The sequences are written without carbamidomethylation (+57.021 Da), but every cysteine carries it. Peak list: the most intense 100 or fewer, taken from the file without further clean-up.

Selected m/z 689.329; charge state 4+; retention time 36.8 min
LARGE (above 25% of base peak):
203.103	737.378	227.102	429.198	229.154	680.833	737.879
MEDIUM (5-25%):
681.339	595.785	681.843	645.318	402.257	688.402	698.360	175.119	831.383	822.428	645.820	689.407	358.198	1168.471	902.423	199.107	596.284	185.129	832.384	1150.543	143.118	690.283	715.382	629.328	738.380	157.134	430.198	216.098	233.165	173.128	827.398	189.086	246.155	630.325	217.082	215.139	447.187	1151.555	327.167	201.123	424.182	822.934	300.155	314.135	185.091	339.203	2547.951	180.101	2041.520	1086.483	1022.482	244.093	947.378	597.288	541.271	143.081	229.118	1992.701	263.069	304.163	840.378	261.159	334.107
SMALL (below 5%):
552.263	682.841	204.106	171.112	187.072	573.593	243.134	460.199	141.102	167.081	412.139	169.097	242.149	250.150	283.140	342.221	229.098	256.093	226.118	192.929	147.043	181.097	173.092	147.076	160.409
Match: STYKNEDGSEGILAVSQMEPTDARR [90%]
Theoretical neutral mass: 2753.2926 Da; Bonds covered: 11 of 24; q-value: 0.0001; Source protein: Aminopeptidase (MMYC01_204192, A0A175W353); Organism: Madurella mycetomatis; Precursor neutral mass: 2753.287 Da; Residues whose order the peaks leave open: S1-T2, Y3-E10, Q17-E19, P20-D22, A23-R24
Assignments: 175.119 y1 | 402.257 y3 | 715.382 y6 | 358.198 y6²⁺ | 552.263 y9²⁺ | 595.785 y10²⁺ | 645.318 y11²⁺ | 680.833 y12²⁺ | 737.378 y13²⁺ | 822.428 y15²⁺ | 189.086 b2 | 1168.471 b11 | 698.360 y6-NH3 | 827.398 y7-NH3 | 1086.483 y9-NH3 | 300.155 int EGI | 314.135 int PTD | 541.271 int PTDAR | 596.284 y10²⁺ M+1 | 645.820 y11²⁺ M+1 | 681.339 y12²⁺ M+1 | 681.843 y12²⁺ M+2 | 737.879 y13²⁺ M+1 | 738.380 y13²⁺ M+2 | 822.934 y15²⁺ M+1

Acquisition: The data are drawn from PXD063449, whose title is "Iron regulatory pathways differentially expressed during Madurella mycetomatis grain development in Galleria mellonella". Organism of origin: Madurella mycetomatis. Sample conditions: strain: MM55; material: mycelia; treatment: iron limitation; time: 7 days; medium: iron-deplete yeast nitrogen base with glucose and glutamine, pH 6.5; extract: SDS lysate, FASP tryptic digest. For digestion, trypsin was used. The measurements used Q Exactive as the mass spectrometer and HCD for fragmentation.